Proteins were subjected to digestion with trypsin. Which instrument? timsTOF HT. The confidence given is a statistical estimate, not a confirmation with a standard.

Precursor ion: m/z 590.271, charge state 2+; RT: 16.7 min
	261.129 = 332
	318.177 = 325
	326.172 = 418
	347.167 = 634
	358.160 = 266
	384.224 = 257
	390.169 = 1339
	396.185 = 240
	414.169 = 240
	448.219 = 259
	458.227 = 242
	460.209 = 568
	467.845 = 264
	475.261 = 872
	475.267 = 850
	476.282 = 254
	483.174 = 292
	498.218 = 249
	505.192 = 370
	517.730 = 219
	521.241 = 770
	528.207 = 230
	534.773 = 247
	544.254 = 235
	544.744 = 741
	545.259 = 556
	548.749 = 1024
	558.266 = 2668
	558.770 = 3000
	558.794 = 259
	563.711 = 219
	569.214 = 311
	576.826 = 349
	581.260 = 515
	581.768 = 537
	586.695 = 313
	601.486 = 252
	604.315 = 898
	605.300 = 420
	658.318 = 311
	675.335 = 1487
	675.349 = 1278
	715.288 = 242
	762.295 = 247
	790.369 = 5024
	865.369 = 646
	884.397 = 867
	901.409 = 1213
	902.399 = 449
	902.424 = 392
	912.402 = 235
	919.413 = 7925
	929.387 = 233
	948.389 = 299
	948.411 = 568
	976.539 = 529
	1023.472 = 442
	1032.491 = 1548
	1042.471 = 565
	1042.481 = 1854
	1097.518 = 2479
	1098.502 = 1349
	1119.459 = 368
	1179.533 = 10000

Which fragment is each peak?
y3+ (347.167) | y4+ (475.261) | y5+ (604.315) | y6+ (675.349) | y7+ (790.369) | y8+ (919.413) | y8++ (460.209) | y9+ (1032.491) | b2+ (261.129) | b3+ (390.169) | b4+ (505.192) | b8+ (948.389) | y4-NH3+ (458.227) | y6-NH3+ (658.318) | y8-H2O+ (901.409) | y8-NH3+ (902.399) | b3-CH4SO+ (326.172) | b8-CH4SO+ (884.397) | precursor-CH4SO++ (558.266) | precursor-H2O++ (581.260) | precursor+ (1179.533) | int IED (358.160) | precursor-CH4SO++ 13C (558.770) | precursor-H2O++ 13C (581.768)

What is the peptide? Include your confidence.
M[Oxidation]IEDAEKDGR, confident, 99%

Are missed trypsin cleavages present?
1: after K7.

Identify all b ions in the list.
b2, b3, b4 and b8.

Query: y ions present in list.
y3, y4, y5, y6, y7, y8 and y9.

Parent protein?
Pyridoxal-phosphate dependent enzyme (D1631_07835, A0A3M7TI18), residues 52 to 61.